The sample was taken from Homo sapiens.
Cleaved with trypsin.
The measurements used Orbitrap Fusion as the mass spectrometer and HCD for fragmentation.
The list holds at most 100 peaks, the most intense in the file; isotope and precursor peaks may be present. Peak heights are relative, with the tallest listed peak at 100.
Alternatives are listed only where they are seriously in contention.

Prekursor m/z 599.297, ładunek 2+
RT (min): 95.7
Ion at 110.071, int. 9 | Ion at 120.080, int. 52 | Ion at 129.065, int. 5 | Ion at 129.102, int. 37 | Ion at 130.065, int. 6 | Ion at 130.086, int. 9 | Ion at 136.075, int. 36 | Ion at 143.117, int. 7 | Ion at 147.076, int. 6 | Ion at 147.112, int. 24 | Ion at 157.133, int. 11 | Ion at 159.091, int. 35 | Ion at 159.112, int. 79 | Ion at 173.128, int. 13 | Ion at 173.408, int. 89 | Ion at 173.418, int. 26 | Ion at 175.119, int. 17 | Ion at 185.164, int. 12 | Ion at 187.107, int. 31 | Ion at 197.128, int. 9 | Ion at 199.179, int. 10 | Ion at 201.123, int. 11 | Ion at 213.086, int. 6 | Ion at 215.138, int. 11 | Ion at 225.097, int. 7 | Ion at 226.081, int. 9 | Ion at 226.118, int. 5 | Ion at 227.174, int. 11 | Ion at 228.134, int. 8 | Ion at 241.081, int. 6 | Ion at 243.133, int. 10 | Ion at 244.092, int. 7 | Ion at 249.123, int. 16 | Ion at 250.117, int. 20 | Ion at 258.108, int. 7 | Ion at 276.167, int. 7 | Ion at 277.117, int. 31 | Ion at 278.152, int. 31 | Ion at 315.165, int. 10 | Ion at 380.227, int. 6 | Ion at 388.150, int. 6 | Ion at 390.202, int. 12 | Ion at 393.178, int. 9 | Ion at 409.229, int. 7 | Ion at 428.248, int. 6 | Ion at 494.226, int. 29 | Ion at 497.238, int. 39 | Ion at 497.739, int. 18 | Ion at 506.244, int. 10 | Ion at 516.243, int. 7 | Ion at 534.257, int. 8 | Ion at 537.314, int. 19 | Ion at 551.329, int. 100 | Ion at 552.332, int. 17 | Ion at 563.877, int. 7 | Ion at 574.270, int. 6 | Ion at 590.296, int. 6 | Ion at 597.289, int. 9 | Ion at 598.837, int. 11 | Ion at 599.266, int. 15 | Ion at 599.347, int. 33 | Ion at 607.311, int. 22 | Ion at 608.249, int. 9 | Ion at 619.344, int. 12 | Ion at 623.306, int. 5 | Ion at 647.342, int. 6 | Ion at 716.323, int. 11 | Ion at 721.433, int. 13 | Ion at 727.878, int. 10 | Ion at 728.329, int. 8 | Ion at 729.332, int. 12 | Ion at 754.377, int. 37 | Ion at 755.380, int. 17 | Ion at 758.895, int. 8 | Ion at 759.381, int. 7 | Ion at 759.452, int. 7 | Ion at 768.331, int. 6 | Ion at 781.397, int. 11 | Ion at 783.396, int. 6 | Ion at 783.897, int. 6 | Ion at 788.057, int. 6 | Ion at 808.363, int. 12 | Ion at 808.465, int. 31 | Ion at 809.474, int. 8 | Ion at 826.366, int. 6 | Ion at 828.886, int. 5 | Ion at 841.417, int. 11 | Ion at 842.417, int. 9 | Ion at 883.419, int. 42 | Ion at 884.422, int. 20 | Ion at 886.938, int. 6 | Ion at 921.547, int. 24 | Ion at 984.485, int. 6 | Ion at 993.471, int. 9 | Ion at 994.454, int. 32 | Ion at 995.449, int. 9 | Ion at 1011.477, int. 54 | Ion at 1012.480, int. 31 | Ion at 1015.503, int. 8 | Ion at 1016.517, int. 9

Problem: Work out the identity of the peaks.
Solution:
ion	m/z
y(1)	147.11
y(2)	278.15
y(3)	393.18
y(4)	494.23
y(5)	607.31
y(6)	754.38
y(7)	883.42
y(8)	1011.48
y(8)^2	506.24
b(2)	187.11
b(3)	315.17
y(1)-H2O	129.10
y(1)-NH3	130.09
y(8)-H2O	993.47
y(8)-NH3	994.45
y(8)-H2O^2	497.24
a(2)	159.11
EFL internal	390.20
F immonium	120.08
y(8)-H2O^2 isotope	497.74
y(6) isotope	755.38
y(7) isotope	884.42
y(8)-NH3 isotope	995.45
y(8) isotope	1012.48

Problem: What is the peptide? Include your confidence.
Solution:
1. SVQEFLTDMK	0.99